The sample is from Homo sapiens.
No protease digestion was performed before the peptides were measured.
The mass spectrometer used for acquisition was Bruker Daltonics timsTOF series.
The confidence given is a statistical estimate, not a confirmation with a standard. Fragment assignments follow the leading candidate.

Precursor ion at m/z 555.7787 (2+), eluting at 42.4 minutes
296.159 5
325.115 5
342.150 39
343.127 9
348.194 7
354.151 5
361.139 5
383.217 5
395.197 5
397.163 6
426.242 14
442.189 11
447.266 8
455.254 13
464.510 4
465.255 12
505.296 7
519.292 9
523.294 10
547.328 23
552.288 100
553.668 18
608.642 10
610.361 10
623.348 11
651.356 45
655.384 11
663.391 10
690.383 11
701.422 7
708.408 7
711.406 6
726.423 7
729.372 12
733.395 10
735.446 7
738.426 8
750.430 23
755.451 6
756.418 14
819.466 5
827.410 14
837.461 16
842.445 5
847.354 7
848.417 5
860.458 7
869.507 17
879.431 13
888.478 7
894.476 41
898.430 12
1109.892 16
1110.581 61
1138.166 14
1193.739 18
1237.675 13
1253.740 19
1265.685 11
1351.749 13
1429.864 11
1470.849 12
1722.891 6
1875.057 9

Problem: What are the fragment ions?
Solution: 342.15 is y2 | 552.29 is y4 | 651.36 is y5 | 750.43 is y6 | 837.46 is y7 | 894.48 is y8 | 361.14 is b4 | 819.47 is y7-H2O | 343.13 is b4-H2O | 442.19 is b5-H2O | 888.48 is b9-H2O | 447.27 is VPLH internal

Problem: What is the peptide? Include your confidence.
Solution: DTGSVVPLHW (99%)